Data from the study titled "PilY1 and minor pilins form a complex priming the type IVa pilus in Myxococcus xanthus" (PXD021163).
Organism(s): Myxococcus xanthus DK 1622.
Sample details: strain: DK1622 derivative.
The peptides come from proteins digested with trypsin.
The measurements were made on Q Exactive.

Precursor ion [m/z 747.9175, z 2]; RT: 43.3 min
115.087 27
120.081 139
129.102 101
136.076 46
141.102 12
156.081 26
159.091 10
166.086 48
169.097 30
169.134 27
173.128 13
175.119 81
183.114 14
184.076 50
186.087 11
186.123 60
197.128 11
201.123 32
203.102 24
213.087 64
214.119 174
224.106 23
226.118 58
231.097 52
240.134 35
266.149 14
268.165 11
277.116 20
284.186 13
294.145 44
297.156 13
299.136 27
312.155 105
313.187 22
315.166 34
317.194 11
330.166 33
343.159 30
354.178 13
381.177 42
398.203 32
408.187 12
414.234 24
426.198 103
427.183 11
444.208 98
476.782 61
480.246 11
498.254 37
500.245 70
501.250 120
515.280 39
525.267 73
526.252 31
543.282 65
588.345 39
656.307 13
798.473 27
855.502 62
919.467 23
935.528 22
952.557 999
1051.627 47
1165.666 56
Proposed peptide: ETVNVPGPLGTIAAR
ID confidence: 0.99
Theoretical neutral mass: 1493.8202 Da; Error: +0.2 ppm; Matched intensity: 69%; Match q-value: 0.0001
Assigned peaks: {"175.119": "y1", "317.194": "y3", "588.345": "y6", "798.473": "y8", "855.502": "y9", "952.557": "y10", "476.782": "y10++", "1051.627": "y11", "1165.666": "y12", "231.097": "b2", "330.166": "b3", "444.208": "b4", "543.282": "b5", "935.528": "y10-NH3", "213.087": "b2-H2O", "312.155": "b3-H2O", "426.198": "b4-H2O", "427.183": "b4-NH3", "525.267": "b5-H2O", "526.252": "b5-NH3", "203.102": "a2", "515.280": "a5", "169.134": "int(VP-CO)", "173.128": "int(TV-CO)", "183.114": "int(TV-H2O)", "186.123": "int(VN-CO)", "197.128": "int(VP)", "201.123": "int(TV)", "214.119": "int(VN)", "268.165": "int(GPL)", "297.156": "int(TVN-H2O)", "313.187": "int(VNV)", "315.166": "int(TVN)", "414.234": "int(TVNV)"}